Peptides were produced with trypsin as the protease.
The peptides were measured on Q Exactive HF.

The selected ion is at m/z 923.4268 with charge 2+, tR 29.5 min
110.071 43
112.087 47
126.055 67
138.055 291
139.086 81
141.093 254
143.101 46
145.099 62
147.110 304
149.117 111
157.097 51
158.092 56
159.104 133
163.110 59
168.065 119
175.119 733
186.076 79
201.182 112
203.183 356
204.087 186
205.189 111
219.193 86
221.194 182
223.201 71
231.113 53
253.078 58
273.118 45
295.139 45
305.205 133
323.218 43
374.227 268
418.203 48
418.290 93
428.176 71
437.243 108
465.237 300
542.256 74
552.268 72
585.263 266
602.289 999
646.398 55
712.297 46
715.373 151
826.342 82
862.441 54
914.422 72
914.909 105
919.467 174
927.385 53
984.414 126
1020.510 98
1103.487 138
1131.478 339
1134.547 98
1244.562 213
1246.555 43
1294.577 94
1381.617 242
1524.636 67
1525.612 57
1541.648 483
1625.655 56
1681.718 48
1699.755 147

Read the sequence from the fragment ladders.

At charge 2+, a precursor m/z of 923.4268 gives a neutral mass of 1844.839 Da.

The y ladder begins at 19.018 (water plus a proton) and is read from the C-terminus:
y1 175.119: +156.101 = R
y3 418.203: +243.084 = perhaps D + Q, or E + N, or G + W (order unknown)
y5 602.289: +184.086 = perhaps P + S (order unknown)
y6 715.373: +113.084 = L/I
y7 862.441: +147.068 = F
y8 919.467: +57.026 = G
y9 1020.510: +101.043 = T
y10 1134.547: +114.037 = N
y11 1294.577: +160.030 = C(+57.02)
y12 1381.617: +87.040 = S
Beyond the last y ion, up to the whole peptide (MH+): 464.23 = C(+57.02) with the terminal +304.21

Here is the b series, read from the N-terminus and starting from a proton (1.007):
b1 465.237: +464.230 = C(+57.02) with the terminal +304.21
b2 552.268: +87.031 = S
b3 712.297: +160.029 = C(+57.02)
b4 826.342: +114.045 = N
b5 927.385: +101.043 = T
b6 984.414: +57.029 = G
b7 1131.478: +147.064 = F
b8 1244.562: +113.084 = L/I

Result: [iTRAQ8plex]-C[Carbamidomethyl]SC[Carbamidomethyl]NTGFL<gap 184.086><gap 243.084>R, incomplete where a mass is shown. Leu and Ile weigh the same, so both are written L.

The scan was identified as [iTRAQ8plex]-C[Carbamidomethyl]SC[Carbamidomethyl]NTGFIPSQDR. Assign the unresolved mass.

184.086 = PS (calculated 184.085)
243.084 = QD (calculated 243.086)
Its calculated mass is 1844.845 Da, and the precursor gives 1844.839.

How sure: near certain
Peak labels:
112.09  Imm-R-NH3
158.09  y1-NH3
175.12  y1
273.12  y2-NH3
418.20  y3
428.18  internal-PSQD
437.24  a1
465.24  b1
552.27  b2
585.26  y5-NH3
602.29  y5
712.30  b3
715.37  y6
826.34  b4
862.44  y7
914.42  precursor-H2O++
914.91  precursor-NH3++
919.47  y8
927.39  b5
984.41  b6
1020.51  y9
1103.49  a7
1131.48  b7
1134.55  y10
1244.56  b8
1294.58  y11
1381.62  y12